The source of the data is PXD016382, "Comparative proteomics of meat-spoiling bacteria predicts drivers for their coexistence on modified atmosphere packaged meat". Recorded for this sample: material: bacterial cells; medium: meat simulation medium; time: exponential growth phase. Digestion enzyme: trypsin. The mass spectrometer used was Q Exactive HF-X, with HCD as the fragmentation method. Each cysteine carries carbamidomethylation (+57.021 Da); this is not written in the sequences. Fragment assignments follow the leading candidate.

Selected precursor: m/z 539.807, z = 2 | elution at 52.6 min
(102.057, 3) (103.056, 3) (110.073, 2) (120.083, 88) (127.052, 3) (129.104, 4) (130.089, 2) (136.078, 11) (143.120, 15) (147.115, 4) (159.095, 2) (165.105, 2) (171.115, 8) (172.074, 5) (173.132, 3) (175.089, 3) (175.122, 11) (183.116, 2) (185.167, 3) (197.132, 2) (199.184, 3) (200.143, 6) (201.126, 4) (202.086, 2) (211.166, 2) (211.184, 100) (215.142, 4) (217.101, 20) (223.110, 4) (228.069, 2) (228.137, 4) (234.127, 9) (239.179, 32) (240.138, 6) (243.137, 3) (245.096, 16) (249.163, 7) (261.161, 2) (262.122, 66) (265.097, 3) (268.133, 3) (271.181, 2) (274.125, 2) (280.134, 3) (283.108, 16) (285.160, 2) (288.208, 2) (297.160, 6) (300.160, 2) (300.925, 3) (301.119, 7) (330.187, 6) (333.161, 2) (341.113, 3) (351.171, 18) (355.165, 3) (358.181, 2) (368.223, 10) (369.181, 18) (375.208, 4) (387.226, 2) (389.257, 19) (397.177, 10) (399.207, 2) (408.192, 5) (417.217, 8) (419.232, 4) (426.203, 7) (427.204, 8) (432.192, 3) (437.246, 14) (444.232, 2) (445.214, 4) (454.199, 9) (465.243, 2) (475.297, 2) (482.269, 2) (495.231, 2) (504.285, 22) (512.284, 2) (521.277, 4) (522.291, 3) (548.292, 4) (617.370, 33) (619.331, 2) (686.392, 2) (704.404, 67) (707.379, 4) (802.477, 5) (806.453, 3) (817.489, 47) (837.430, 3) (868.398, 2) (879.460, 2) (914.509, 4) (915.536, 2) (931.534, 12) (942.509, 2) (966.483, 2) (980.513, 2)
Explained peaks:
  120.08 F immonium
  173.13 internal IS-CO
  175.12 y1+
  183.12 internal IS-H2O
  197.13 internal TL-H2O
  200.14 internal NI-CO
  201.13 internal IS
  215.14 internal TL
  228.14 internal NI
  234.13 a2+
  245.10 b2-NH3+
  262.12 b2+
  271.18 y2-NH3+
  288.21 y2+
  358.18 b3-NH3+
  375.21 b3+
  389.26 y3+
  444.23 b4-H2O+
  445.21 b4-NH3+
  504.29 y4+
  617.37 y5+
  686.39 y6-H2O+
  704.40 y6+
  817.49 y7+
  914.51 y8-NH3+
  931.53 y8+
Putative peptide: FNISIDTLR - tentative, 50% or FNLSIDTLR - tentative, 50%
Observed mass: 1077.599 Da